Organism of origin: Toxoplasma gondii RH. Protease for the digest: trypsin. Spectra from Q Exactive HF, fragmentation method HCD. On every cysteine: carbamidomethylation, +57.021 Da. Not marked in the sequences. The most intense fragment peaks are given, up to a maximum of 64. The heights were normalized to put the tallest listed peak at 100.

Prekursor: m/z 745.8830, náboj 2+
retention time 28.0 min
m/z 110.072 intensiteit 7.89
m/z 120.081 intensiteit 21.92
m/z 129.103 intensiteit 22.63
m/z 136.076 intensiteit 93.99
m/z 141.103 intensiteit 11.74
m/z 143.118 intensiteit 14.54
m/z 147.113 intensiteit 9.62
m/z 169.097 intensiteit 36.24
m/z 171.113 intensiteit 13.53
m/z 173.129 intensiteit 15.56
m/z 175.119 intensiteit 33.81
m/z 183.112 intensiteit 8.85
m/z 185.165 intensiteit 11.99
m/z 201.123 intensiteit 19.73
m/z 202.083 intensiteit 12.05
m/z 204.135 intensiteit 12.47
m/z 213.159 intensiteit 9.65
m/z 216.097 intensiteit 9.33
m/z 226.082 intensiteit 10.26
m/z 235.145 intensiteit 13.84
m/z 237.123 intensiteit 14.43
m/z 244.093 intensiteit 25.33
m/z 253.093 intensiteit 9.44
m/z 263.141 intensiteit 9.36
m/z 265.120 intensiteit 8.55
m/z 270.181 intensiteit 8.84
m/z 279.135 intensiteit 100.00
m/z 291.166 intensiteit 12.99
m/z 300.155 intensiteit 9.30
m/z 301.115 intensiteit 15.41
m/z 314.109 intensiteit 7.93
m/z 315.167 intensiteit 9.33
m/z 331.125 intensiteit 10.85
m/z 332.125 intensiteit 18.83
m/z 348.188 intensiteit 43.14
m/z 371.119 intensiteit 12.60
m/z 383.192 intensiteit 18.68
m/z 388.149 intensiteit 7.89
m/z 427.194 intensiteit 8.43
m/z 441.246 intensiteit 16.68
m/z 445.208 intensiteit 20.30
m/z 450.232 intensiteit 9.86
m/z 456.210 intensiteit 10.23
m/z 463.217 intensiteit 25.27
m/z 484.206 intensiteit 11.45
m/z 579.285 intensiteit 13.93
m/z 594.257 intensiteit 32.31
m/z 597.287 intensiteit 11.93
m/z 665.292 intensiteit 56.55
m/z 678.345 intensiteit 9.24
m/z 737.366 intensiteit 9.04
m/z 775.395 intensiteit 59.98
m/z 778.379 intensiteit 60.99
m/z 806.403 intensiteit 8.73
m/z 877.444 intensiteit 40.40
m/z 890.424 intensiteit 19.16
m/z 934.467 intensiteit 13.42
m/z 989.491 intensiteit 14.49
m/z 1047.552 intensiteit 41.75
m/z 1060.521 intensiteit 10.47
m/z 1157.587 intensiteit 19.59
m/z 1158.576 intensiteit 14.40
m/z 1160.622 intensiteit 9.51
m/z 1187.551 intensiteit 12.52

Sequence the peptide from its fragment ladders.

With m/z 745.8830 and charge 2+, the precursor has a neutral mass of 1489.751 Da.

y series (read from the C-terminus; start 19.018, water plus a proton):
y1 147.113: +128.095 = K
y2 204.135: +57.022 = G
y3 291.166: +87.031 = S
y4 348.188: +57.022 = G
y5 463.217: +115.029 = D
y6 594.257: +131.040 = M
y7 665.292: +71.035 = A
y8 778.379: +113.087 = L/I
y9 877.444: +99.065 = V
y11 1047.552: +170.108 = a gap that may be A + V, or G + L/I (this step gives no order)
From the last y ion to the intact peptide (MH+): 443.21 = an open gap

The b-ion series, read from the N-terminus, with a start of 1.007 (one proton):
b2 201.123: +200.116 = a gap that may be L/I + S, or T + V (this step gives no order)
b3 315.167: +114.044 = N

The complement of y 1047.552 lies 129.05 from b 315.167: E

These steps get as far as <200.116>NE<170.108>VLAMDGSGK, leaving the gaps open. Leu and Ile weigh the same, so both are written L.

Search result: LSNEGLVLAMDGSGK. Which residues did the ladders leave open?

- LS: calculated 200.116, observed 200.116
- GL: calculated 170.106, observed 170.108
Peptide mass: 1489.745 Da (calculated).

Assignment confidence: confident, 99%
Peak identities:
| m/z | ion |
|---|---|
| 129.103 | y1-18 |
| 147.113 | y1 |
| 173.129 | a2 |
| 183.112 | b2-18 |
| 201.123 | b2 |
| 202.083 | int GSG |
| 204.135 | y2 |
| 270.181 | int GLV |
| 291.166 | y3 |
| 300.155 | int EGL |
| 301.115 | int NEG |
| 315.167 | b3 |
| 331.125 | int SNE |
| 348.188 | y4 |
| 388.149 | int SNEG |
| 445.208 | y5-18 |
| 463.217 | y5 |
| 484.206 | b5-17 |
| 594.257 | y6 |
| 597.287 | b6-17 |
| 665.292 | y7 |
| 737.366 | prec-17^2 |
| 778.379 | y8 |
| 877.444 | y9 |
| 1047.552 | y11 |
| 1158.576 | y12-18 |